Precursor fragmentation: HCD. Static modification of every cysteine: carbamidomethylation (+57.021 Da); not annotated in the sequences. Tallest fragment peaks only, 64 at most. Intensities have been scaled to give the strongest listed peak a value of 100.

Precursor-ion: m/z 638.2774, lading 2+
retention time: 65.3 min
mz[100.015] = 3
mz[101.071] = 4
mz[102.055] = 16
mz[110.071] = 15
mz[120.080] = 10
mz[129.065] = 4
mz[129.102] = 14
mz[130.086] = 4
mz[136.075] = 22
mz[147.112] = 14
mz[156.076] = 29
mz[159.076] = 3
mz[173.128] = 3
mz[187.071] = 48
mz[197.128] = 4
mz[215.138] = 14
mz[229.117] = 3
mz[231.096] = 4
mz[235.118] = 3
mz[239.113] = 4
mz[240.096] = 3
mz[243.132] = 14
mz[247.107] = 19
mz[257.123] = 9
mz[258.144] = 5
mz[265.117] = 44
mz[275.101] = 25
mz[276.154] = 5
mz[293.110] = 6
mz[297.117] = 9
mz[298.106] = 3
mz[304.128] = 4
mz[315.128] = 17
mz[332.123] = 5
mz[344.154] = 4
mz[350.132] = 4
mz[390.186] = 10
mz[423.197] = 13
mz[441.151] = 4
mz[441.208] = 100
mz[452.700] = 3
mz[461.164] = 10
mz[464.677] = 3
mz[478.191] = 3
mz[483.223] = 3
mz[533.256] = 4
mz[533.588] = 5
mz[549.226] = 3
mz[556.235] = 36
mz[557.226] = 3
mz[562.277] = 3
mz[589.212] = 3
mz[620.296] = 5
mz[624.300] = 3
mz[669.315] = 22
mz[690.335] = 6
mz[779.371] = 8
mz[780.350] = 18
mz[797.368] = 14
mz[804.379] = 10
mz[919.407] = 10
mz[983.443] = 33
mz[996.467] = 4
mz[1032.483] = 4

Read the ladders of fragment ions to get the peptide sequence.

Precursor: m/z 638.2774; charge: 2+; neutral mass: 1274.540 Da.

Series: y; read from: C-terminus; start: water plus a proton (19.018):
y1 156.076: +137.058 = H
y2 257.123: +101.047 = T
y3 344.154: +87.031 = S
y4 441.208: +97.054 = P
y5 556.235: +115.027 = D
y6 669.315: +113.080 = L/I
y7 797.368: +128.053 = Q
y? 983.443: +186.075 = a gap that could be W, or A + D, or E + G
End of the y ladder to MH+: 292.10 = a gap that could be E + Y

b series from the N-terminal end, starting value H+ (1.007):
b2 293.110: +292.103 = a gap that could be E + Y
b3 350.132: +57.022 = G

Joining the ladders at b 350.132 and y 797.368: 129.05 = E

Sequence with mass gaps: [292.103 Da]GEQLDPSTH. Each L may be isoleucine.

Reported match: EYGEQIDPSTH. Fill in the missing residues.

Gap 292.103 -> EY (292.106)
Total: 1274.542 Da calculated, 1274.540 Da from the precursor.

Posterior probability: 99%
Ions assigned:
441.208 → y4
187.071 → GE internal
265.117 → a2
556.235 → y5
983.443 → y9
156.076 → y1
275.101 → b2-H2O
669.315 → y6
136.075 → immonium Y
780.350 → y7-NH3
315.128 → GEQ internal
102.055 → a1
110.071 → immonium H
797.368 → y7
423.197 → y4-H2O
461.164 → b4-H2O
390.186 → y7-H2O²⁺
257.123 → y2
297.117 → GEQ-H2O internal
779.371 → y7-H2O
293.110 → b2
332.123 → b3-H2O
101.071 → immonium Q
344.154 → y3
350.132 → b3
239.113 → y2-H2O
229.117 → ID internal
478.191 → YGEQ internal
589.212 → b5-H2O
483.223 → y9-H2O²⁺
159.076 → GE-CO internal